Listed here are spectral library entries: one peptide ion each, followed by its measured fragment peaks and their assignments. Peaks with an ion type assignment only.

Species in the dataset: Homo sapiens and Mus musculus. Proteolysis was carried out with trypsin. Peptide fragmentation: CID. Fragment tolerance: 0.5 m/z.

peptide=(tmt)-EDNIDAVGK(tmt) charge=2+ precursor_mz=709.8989
-----
331.1   10% [a1]
359.3   10% [b1 or y1-NH3]
376.1   23% [y1]
433.2   33% [y2]
434.3   12% [y2 13C]
474.2   65% [b2]
532.2   15% [y3]
560.3   11% [a3]
588.0   9% [b3]
603.4   100% [y4]
604.6   11% [y4 13C]
683.3   20% [b4-H2O]
700.8   70% [prec-H2O++]
816.3   100% [b5]
817.4   22% [b5 13C]
887.3   14% [b6]
945.5   37% [y7]
1043.5   9% [b8]
-----
Probability: 99%

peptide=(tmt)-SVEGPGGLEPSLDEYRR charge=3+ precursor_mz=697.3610
-----
247.5   8% [y3++]
312.3   34% [y4++]
416.3   5% [b2]
509.1   13% [y8-H2O++]
518.5   100% [y8++]
545.2   18% [b3]
582.8   6% [y9++]
584.3   5% [b4-H2O]
602.1   8% [b4]
623.0   8% [y4]
691.4   27% [prec-H2O+++]
720.3   7% [y5-H2O]
738.2   5% [y5]
744.8   11% [y13++]
773.4   44% [y14++]
813.2   23% [b7]
814.3   6% [b7 13C]
834.4   8% [y6-NH3]
838.0   6% [y15++]
926.3   7% [b8]
958.2   11% [b16++]
1035.3   11% [y8]
1055.5   47% [b9]
1056.6   11% [b9 13C]
-----
Probability: 99%

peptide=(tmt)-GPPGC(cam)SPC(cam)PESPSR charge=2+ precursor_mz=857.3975
-----
446.3   100% [y4]
698.1   60% [b5]
785.4   91% [b6]
848.6   64% [prec-H2O++]
929.2   79% [y8]
1016.3   60% [y9]
1159.3   48% [y10-NH3]
1176.4   21% [y10]
1233.2   21% [y11]
1240.4   21% [a10]
1268.3   68% [b10]
1355.3   77% [b11]
1356.3   23% [b11 13C]
1427.7   24% [y13]
-----
Probability: 99%

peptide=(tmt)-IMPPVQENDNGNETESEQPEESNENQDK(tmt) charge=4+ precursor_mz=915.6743
-----
376.1   11% [y1]
474.1   48% [b2]
475.0   15% [b2 13C]
491.2   14% [y2]
619.4   10% [y3]
710.0   100% [y10++]
733.3   23% [y4]
734.2   7% [y4 13C]
767.3   28% [b5]
768.5   12% [b5 13C]
773.9   19% [y11++]
834.4   33% [b13++]
881.9   29% [y13++]
895.3   13% [b6]
896.3   8% [b6 13C]
946.7   21% [y14++]
996.7   14% [y15++]
1121.7   16% [b18++]
1146.8   9% [y18++]
1261.7   10% [y20++]
1290.2   6% [b21-H2O++]
1383.1   8% [y22++]
1424.4   7% [b11]
-----
Probability: 99%

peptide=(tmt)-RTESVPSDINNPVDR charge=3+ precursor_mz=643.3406
-----
352.3   12% [b4++]
486.3   15% [y4]
493.7   4% [b7++]
551.3   100% [b8++]
563.7   19% [y10++]
600.0   16% [y5]
616.4   8% [b3]
664.8   7% [b10++]
714.2   12% [y6]
715.1   4% [y6 13C]
721.9   27% [b11++]
802.2   17% [b5]
803.4   4% [b5 13C]
827.3   31% [y7]
828.3   10% [y7 13C]
877.9   25% [b14++]
942.2   5% [y8]
1029.2   3% [y9]
1126.4   10% [y10]
1127.5   4% [y10 13C]
-----
Probability: 99%